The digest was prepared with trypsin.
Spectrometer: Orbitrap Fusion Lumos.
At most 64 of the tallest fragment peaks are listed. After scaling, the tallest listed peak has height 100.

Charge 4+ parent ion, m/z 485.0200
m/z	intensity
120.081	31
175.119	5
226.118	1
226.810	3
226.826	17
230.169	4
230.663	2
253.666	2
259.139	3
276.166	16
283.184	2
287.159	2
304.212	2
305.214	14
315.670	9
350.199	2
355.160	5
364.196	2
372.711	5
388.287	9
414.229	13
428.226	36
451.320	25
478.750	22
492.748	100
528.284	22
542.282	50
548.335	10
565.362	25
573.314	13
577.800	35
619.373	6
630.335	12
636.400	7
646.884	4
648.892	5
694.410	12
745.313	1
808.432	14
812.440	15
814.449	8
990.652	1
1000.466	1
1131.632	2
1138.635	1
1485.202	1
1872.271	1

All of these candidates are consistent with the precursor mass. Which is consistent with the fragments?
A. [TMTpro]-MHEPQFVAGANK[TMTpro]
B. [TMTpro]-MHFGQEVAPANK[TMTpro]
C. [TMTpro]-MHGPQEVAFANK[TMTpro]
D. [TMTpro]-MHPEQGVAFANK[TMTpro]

[TMTpro]-MHGPQEVAFANK[TMTpro], choice C. The number of matched b and y ions is 7 for A, 6 for B, 13 for C and 10 for D.

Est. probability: 0.99
Explained peaks: 120.081 imm F, 226.118 int. PQ, 283.184 y2^2, 287.159 b2^2, 305.214 whole tag, 315.670 b3^2, 355.160 int. PQE, 364.196 b4^2, 428.226 b5^2, 451.320 y1, 492.748 b6^2, 542.282 b7^2, 548.335 y2-NH3, 565.362 y2, 573.314 b2, 577.800 b8^2, 619.373 y3-NH3, 630.335 b3, 636.400 y3